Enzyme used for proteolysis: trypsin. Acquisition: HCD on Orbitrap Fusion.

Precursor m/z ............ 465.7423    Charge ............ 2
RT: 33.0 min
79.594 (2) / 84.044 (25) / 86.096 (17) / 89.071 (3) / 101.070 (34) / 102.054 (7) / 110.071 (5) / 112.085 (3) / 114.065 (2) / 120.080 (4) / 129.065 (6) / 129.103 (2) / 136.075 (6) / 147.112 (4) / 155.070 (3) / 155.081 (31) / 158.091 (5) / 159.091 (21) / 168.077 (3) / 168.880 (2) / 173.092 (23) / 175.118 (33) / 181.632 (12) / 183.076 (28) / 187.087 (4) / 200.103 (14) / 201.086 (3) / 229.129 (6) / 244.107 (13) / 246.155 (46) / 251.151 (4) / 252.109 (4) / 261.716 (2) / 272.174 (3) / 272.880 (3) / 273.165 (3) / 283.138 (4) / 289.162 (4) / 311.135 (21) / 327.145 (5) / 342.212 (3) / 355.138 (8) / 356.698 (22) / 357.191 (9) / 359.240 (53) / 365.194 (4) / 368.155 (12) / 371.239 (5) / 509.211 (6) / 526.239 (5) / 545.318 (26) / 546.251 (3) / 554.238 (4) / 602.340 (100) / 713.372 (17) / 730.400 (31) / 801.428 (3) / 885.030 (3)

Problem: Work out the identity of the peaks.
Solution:
- y1+ +R, 175.118
- y2+ +A, 246.155
- y3+ +I, 359.240
- y4+ +W, 545.318
- y4++, 273.165
- y5+ +G, 602.340
- y6+ +Q, 730.400
- y7+ +A, 801.428
- b2+ +EA, 201.086
- y1-NH3+, 158.091
- y2-NH3+, 229.129
- y3-NH3+, 342.212
- y6-NH3+, 713.372
- y6-NH3++, 357.191
- b2-H2O+, 183.076
- b3-H2O+, 311.135
- b4-H2O+, 368.155
- b5-H2O+, 554.238
- a1+, 102.054
- a2+, 173.092
- int AQ, 200.103
- int GW, 244.107
- E-H2O immonium, 84.044
- L/I immonium, 86.096
- Q immonium, 101.070
- R-NH3 immonium, 112.085
- W immonium, 159.091

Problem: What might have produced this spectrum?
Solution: EAQGWIAR (prob. 99%)

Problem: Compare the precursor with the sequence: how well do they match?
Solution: m/z calculated: 465.7432. Resulting error: -2.0 ppm.

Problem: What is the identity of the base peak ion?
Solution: The signal at m/z 602.340 corresponds to y5+, namely the last 5 residues (GWIAR), charge 1+.